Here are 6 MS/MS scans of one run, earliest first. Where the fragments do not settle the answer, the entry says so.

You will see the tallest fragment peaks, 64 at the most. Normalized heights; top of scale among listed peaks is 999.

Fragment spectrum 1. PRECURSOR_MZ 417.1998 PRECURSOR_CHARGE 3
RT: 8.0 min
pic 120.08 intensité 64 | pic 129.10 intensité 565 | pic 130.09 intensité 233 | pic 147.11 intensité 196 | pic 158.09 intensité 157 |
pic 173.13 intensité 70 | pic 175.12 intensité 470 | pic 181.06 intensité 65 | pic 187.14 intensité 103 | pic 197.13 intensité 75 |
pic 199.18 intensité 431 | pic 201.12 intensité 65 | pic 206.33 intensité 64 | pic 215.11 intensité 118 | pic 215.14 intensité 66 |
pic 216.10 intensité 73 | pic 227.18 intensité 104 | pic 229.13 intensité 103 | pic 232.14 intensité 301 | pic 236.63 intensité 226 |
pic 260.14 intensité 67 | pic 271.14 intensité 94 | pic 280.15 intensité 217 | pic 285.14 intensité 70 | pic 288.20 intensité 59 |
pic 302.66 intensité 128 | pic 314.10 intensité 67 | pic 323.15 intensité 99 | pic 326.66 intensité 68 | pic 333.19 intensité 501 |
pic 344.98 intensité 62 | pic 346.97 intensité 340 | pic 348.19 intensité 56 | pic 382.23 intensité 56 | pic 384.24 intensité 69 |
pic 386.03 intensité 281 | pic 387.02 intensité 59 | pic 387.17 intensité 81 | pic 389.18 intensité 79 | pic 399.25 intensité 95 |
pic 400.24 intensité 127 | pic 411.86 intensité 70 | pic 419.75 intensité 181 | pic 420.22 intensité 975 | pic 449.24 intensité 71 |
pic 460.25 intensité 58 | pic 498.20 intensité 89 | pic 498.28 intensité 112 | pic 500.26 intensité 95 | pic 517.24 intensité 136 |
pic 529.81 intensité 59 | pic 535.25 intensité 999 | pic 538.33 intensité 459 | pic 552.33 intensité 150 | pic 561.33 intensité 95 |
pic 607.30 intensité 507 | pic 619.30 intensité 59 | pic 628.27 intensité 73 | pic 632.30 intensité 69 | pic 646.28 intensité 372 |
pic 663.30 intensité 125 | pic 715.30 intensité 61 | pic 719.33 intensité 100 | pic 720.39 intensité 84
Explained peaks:
175.12 → y1 +R
232.14 → y2 +G
333.19 → y3 +T
420.22 → y4 +S
535.25 → y5 +D
663.30 → y6 +Q
158.09 → y1-NH3
215.11 → y2-NH3
517.24 → y5-H2O
646.28 → y6-NH3
323.15 → y6-H2O^2
715.30 → y7-NH3
387.17 → b3-H2O
500.26 → b4-H2O
285.14 → b5-H2O^2
First choice: M(ox)KELS(-h2o)QDSTGR
P(correct): 45%
Also possible: M(ox)KE(-h2o)LSQDSTGR (45%)
Protein's organism: Homo sapiens

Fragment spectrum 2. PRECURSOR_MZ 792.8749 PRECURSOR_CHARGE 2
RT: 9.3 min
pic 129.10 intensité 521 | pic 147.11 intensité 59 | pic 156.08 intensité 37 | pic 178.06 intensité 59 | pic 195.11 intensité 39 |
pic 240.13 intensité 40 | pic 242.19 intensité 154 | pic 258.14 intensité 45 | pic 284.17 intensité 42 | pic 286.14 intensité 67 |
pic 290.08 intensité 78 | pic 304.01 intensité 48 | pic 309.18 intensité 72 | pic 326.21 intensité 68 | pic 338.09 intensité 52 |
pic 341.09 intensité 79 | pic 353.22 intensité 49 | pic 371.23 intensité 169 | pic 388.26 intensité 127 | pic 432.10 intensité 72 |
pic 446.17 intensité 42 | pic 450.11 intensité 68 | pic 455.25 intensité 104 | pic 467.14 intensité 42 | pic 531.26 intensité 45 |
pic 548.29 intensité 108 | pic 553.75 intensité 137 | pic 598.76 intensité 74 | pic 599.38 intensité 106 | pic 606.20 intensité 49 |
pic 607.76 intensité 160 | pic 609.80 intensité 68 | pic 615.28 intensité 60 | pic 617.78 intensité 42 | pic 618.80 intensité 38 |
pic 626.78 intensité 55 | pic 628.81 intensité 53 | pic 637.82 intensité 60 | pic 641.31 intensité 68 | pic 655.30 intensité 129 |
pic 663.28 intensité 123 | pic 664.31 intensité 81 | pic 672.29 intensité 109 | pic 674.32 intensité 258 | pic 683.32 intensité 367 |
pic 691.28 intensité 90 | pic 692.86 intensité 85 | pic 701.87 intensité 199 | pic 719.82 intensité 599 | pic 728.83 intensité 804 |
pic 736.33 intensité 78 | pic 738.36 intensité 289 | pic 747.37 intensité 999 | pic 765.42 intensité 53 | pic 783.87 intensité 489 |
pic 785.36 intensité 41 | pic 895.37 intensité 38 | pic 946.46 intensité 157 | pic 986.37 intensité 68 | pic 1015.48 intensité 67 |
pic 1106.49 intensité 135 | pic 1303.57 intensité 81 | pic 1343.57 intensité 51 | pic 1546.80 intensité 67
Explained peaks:
147.11 → y1 +K
599.38 → y5
607.76 → y9^2
1343.57 → y10 +E
672.29 → y10^2
736.33 → y11^2 +K
242.19 → b2 +LK
371.23 → b3 +E
531.26 → b4 +C(cam)
691.28 → b5 +C(cam)
986.37 → b7 +E(ca)K
598.76 → b9^2 +PL
655.30 → b10^2 +L
719.82 → b11^2 +E
129.10 → y1-H2O
258.14 → y2-H2O
663.28 → y10-H2O^2
353.22 → b3-H2O
783.87 → prec-H2O^2
432.10 → int EC(cam)C(cam)-H2O
450.11 → int EC(cam)C(cam)
First choice: LKEC(cam)C(cam)EKPLLEK, carrying a calcium ion in place of two protons (+37.947 Da) at an undetermined site
P(correct): 90%
Protein's organism: Homo sapiens

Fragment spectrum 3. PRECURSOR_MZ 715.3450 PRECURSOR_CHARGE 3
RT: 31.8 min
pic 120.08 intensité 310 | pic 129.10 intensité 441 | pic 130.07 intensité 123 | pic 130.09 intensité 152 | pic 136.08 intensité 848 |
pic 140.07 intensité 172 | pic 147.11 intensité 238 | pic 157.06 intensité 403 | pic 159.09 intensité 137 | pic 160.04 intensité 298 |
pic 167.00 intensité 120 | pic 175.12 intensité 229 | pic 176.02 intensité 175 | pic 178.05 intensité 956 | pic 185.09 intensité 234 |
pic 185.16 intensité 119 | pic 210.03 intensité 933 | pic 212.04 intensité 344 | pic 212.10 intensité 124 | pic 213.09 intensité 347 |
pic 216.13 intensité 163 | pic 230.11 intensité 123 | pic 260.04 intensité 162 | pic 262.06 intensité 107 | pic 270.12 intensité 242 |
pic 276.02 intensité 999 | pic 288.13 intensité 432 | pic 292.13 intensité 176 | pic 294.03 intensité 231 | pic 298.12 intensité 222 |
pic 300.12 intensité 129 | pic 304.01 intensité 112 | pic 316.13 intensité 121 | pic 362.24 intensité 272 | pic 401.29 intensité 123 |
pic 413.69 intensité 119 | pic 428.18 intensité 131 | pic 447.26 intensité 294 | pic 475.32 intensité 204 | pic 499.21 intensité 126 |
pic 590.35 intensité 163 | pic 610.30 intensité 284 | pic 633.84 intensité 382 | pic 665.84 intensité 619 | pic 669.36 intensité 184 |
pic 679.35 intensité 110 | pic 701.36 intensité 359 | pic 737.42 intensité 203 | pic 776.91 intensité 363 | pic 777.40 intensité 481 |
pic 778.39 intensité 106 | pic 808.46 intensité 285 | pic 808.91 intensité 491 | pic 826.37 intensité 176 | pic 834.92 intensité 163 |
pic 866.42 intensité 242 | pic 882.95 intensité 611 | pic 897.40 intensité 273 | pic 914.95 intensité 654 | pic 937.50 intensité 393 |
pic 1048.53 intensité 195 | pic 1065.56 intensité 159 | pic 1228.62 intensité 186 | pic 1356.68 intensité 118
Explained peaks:
147.11 → y1 +K
362.24 → y3 +SK
475.32 → y4 +I
590.35 → y5 +D
737.42 → y6 +F
808.46 → y7 +A
937.50 → y8 +E
1065.56 → y9 +Q
1228.62 → y10 +Y
1356.68 → y12 +GA
230.11 → b2 +QT
129.10 → y1-H2O
130.09 → y1-NH3
1048.53 → y9-NH3
212.10 → b2-H2O
213.09 → b2-NH3
826.37 → b8-H2O
897.40 → b9-H2O
292.13 → int GAY
120.08 → immonium F
136.08 → immonium Y
First choice: QTIDNSQGAYQEAFDISKK selected as M+1
P(correct): 60%
Also possible: QTIDN(deam)SQGAYQEAFDISKK (25%)
Protein's organism: Homo sapiens

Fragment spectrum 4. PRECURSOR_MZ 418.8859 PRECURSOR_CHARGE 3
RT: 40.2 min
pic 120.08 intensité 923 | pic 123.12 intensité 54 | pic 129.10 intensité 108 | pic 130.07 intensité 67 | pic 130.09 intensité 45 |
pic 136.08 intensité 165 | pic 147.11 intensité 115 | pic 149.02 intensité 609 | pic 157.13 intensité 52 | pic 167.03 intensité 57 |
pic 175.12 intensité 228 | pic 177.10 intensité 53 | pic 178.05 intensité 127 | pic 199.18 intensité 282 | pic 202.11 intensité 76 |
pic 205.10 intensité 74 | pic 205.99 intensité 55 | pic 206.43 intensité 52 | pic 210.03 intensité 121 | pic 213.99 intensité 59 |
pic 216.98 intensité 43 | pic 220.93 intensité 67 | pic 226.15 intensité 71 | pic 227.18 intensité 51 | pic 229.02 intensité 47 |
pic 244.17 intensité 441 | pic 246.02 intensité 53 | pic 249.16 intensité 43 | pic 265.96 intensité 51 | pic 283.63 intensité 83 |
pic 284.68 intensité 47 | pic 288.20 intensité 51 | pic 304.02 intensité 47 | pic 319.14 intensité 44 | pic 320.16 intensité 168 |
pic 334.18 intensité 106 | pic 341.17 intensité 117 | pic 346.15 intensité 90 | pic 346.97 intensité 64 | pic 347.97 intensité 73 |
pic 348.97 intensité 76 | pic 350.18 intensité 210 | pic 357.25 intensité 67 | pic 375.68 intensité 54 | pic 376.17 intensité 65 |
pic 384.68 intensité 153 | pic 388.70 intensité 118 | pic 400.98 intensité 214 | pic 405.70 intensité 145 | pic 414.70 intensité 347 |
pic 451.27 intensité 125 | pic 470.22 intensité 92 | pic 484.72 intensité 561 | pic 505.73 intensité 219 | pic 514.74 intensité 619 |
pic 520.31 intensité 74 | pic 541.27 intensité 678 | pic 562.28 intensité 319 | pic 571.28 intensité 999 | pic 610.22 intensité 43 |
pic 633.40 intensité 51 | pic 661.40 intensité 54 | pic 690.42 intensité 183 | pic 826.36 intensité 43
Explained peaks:
175.12 → y1 +R
288.20 → y2 +I
451.27 → y3 +Y
661.40 → y5 +PI
414.70 → y6^2 +E(ca)
514.74 → y8^2 +AE
571.28 → y9^2 +L
227.18 → b2 +IL
405.70 → y6-H2O^2
470.22 → y7-H2O^2
505.73 → y8-H2O^2
562.28 → y9-H2O^2
199.18 → a2
136.08 → immonium Y
First choice: ILAEEPIYIR plus a calcium ion in place of two protons (+37.947 Da), site not determined
P(correct): 90%
Protein's organism: Homo sapiens

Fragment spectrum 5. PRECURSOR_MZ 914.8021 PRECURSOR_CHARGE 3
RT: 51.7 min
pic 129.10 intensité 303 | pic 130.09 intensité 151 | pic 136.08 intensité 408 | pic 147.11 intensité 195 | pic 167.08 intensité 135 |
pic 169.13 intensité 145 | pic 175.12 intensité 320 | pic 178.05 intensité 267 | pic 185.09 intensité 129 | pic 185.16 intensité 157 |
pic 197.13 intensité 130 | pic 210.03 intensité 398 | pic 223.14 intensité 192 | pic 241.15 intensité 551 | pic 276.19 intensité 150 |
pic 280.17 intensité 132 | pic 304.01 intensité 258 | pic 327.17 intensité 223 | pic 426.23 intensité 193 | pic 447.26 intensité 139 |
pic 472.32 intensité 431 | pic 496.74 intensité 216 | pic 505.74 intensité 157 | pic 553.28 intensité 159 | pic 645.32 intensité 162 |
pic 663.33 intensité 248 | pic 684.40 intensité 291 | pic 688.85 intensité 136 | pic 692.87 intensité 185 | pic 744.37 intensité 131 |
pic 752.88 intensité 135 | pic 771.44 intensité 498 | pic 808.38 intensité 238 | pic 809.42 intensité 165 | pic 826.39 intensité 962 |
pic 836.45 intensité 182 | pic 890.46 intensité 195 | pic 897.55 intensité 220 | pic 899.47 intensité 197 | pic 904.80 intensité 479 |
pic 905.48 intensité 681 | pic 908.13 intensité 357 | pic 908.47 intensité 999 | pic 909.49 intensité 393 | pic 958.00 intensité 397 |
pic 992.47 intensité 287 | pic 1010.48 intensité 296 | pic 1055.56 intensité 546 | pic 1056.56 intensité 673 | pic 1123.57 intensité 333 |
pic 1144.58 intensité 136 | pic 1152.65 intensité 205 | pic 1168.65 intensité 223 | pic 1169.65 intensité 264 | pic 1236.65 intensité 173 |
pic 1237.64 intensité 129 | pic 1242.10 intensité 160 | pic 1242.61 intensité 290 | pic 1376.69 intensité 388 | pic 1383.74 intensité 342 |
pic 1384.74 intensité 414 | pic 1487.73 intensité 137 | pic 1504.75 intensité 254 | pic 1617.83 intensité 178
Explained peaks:
175.12 → y1 +R
1010.48 → y8
505.74 → y8^2
1123.57 → y9 +L
1236.65 → y10 +L
1376.69 → b12
688.85 → b12^2
663.33 → y5-NH3
992.47 → y8-H2O
496.74 → y8-H2O^2
553.28 → y9-H2O^2
1504.75 → y12-NH3
752.88 → y12-NH3^2
1617.83 → y13-H2O
809.42 → y13-H2O^2
1487.73 → b13-H2O
744.37 → b13-H2O^2
908.47 → prec-H2O^3
136.08 → immonium Y
First choice: YLVLIAESC(cam)GNRELLC(cam)GLSDRFR selected as M+1
P(correct): 30%
Also possible: PSYVFDVSERRPAQGHLSGPEEKR selected as M+1 (15%)

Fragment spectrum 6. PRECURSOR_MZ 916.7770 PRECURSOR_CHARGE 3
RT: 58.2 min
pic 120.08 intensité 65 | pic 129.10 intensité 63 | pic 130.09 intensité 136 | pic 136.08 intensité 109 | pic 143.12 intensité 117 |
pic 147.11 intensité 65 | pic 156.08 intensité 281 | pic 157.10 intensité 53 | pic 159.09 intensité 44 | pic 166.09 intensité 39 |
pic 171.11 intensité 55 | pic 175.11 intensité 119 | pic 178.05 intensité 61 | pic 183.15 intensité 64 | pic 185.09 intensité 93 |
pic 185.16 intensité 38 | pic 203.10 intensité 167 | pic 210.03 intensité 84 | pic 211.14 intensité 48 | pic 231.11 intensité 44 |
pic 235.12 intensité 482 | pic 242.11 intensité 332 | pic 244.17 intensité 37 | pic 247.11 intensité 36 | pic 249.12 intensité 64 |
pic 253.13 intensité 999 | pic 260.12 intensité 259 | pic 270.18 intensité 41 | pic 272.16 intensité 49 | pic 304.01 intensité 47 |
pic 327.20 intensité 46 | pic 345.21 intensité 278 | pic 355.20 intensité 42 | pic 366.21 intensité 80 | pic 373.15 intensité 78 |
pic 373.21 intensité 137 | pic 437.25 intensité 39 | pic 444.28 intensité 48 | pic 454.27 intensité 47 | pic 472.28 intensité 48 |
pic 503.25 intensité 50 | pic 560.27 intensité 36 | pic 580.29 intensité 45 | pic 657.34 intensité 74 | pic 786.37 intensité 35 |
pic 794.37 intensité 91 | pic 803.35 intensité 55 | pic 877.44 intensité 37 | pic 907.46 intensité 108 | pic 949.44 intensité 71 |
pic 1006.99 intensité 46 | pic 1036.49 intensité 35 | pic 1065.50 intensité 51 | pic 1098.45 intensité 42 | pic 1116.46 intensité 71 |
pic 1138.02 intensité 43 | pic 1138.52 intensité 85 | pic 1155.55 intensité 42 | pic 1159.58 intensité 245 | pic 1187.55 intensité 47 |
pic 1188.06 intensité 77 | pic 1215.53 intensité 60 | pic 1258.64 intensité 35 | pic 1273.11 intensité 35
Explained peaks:
147.11 → y1 +K
373.21 → y3 +PE
1159.58 → y10
580.29 → y10^2
794.37 → b14^2
1036.49 → b18^2
1187.55 → b21^2 +NST
129.10 → y1-H2O
130.09 → y1-NH3
355.20 → y3-H2O
786.37 → y7-H2O
1188.06 → b21^2 M+1
First choice: EC(cam)DGTPIKEDTLIDKLNENSTPEK selected as M+2
P(correct): 35%

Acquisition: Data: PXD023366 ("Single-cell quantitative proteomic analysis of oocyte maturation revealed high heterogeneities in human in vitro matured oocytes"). Organism of origin: Homo sapiens. Experimental condition: material: oocyte (single cell); time: metaphase II; treatment: in vitro maturation. Protease: trypsin. Peptides were fragmented with HCD and the spectra were recorded on Q Exactive HF.